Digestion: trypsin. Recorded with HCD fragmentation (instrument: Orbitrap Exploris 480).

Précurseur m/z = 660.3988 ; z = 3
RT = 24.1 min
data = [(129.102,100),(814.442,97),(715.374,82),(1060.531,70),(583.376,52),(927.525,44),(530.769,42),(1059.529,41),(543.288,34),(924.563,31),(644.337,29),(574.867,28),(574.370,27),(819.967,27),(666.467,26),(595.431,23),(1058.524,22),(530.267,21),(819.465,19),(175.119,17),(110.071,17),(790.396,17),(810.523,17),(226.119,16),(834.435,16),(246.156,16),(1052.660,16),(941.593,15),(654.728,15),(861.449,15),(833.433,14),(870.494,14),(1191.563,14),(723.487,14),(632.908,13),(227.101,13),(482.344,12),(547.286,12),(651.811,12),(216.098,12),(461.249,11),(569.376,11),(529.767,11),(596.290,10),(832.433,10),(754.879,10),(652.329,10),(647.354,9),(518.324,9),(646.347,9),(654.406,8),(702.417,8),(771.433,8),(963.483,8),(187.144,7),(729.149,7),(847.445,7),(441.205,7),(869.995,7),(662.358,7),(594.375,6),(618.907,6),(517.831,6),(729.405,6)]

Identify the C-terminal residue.
Arginine (R).

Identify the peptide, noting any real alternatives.
1. RVILLAGSNKLVATPAEAR [99%]

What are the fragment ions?
175.12: y1, 216.10: int. AGS, 246.16: y2, 482.34: b4, 517.83: b10-18(2+), 518.32: b10-17(2+), 543.29: y5, 574.37: b11-18(2+), 574.87: b11-17(2+), 583.38: b11(2+), 595.43: b5, 632.91: b12(2+), 644.34: y6, 654.73: precursor-17(3+), 666.47: b6, 715.37: y7, 723.49: b7, 810.52: b8, 814.44: y8, 924.56: b9, 927.53: y9, 1052.66: b10

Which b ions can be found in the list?
b4, b5, b6, b7, b8, b9, b10, b11 and b12.

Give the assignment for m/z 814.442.
The identity of the m/z 814.442 peak is y8: the last 8 residues (VATPAEAR), charge 1+.

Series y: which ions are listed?
y1, y2, y5, y6, y7, y8 and y9.

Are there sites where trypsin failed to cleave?
Uncut after R1 and K10; total 2.